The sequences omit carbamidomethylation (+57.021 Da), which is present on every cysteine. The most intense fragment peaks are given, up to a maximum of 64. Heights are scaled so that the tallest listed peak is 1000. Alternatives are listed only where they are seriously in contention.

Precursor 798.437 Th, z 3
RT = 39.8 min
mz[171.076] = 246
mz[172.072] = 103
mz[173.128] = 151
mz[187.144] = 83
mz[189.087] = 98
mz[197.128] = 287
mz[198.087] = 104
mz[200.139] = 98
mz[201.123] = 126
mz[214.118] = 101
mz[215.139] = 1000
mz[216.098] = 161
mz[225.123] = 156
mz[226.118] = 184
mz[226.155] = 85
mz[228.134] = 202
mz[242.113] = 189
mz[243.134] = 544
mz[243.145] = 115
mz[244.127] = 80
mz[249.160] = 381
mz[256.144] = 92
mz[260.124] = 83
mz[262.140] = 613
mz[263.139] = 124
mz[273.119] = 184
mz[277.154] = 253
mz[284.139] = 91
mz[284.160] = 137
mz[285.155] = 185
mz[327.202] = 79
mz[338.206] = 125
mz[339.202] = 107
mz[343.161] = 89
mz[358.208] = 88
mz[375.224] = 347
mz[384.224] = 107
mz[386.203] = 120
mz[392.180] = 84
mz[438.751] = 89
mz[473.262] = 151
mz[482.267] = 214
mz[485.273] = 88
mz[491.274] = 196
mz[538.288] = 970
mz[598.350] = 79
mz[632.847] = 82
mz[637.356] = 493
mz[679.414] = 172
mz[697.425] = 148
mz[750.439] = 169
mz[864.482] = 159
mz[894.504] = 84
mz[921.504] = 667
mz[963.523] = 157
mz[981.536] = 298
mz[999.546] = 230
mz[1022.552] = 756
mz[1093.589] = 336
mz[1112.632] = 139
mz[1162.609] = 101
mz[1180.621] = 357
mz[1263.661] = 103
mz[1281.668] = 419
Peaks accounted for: y2 +DK (262.140), y3 +L (375.224), y4 +Y (538.288), y5 +V (637.356), y6 +I (750.439), y7 +N (864.482), y8 +G (921.504), y9 +T (1022.552), y10 +A (1093.589), y11 +S (1180.621), y12 +T (1281.668), b2 +EL (243.134), b5 +LNK (598.350), b6 +V (697.425), b9 +NTS (999.546), b10 +I (1112.632), y2-H2O (244.127), y11-H2O (1162.609), y12-H2O (1263.661), b2-H2O (225.123), b3-H2O (338.206), b6-H2O (679.414), b8-H2O (894.504), b9-H2O (981.536), b9-H2O++ (491.274), a2 (215.139), internal-TS-H2O (171.076), internal-GN (172.072), internal-SI-CO (173.128), internal-TS (189.087), internal-NT-H2O (198.087), internal-LN-CO (200.139), internal-SI (201.123), internal-VN (214.118), internal-NT (216.098), internal-LN (228.134), internal-TSA-H2O (242.113), internal-NK (243.145), internal-YL-CO (249.160), internal-TSA (260.124), internal-VY (263.139), internal-TGN (273.119), internal-YL (277.154), internal-GNI (285.155), internal-NIV (327.202), internal-GNIV (384.224), internal-TGNI (386.203), internal-YLD (392.180)
Peptide: ELLNKVNTSITSATGNIVYLDK (high, 99%)
Mods: none | Molecular formula: C105H177N27O36 | Calculated mass: 2392.2850 Da | Explained intensity: 86% | Backbone bonds with an ion: 15 of 21 | Measured neutral mass: 2392.289 Da | Order not shown by the fragments: E1-L2, L3-K5, N7-S9, D21-K22

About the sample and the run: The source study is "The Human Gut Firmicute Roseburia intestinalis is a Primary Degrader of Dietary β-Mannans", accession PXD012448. Origin (species): Roseburia intestinalis L1-82. Sample details: strain: L1-82; genome: PRJNA30005; medium: YCFA with 0.5% glucose; time: mid-exponential phase. Enzymatic digestion was performed using trypsin. The spectra come from Q Exactive, and fragmentation was by HCD.